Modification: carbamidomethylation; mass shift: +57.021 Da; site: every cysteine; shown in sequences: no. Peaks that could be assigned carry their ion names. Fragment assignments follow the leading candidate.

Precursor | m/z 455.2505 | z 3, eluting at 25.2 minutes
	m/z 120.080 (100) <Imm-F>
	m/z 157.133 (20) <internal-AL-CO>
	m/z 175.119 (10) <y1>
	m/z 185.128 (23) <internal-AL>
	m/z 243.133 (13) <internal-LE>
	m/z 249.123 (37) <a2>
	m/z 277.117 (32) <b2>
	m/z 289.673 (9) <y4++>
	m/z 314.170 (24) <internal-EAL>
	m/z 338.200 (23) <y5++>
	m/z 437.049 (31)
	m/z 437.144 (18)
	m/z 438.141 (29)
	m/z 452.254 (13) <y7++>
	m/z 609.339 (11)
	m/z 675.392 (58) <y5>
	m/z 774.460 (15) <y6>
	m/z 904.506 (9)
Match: FEALEVPFQKR
Confidence: high, 99%
Other possibilities: none in contention
Formula: C64H98N16O17
Calculated monoisotopic mass: 1362.7296 Da
Precursor error: +0.1 ppm
Matched intensity: 79%
Cleavages seen: 6 of 10
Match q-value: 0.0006

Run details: Recorded for this sample: material: biological traces on historical clothing; extract: SDS-PAGE single band, trypsin digest. Proteins were subjected to digestion with trypsin. The spectra were recorded on Orbitrap Astral.